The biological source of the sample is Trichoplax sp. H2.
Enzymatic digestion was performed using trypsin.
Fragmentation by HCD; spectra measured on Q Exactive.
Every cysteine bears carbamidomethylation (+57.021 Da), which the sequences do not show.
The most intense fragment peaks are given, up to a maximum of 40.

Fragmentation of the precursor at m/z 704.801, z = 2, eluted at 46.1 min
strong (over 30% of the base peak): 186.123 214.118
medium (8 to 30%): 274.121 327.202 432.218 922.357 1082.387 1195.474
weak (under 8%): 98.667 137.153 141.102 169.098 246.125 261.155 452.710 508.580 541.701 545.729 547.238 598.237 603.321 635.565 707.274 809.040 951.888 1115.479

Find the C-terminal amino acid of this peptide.
The residue is lysine (K).

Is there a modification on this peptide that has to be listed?
Nope.

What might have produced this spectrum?
NVICSQCDGNGGK
Confidence in the match: high
Lower-ranked matches: n/a

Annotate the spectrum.
261.155 (y3), 432.218 (y5), 547.238 (y6), 274.121 (y6 2+), 707.274 (y7), 922.357 (y9), 1082.387 (y10), 541.701 (y10 2+), 1195.474 (y11), 598.237 (y11 2+), 214.118 (b2), 327.202 (b3), 186.123 (a2)

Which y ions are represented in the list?
y3, y5, y6, y7, y9, y10 and y11.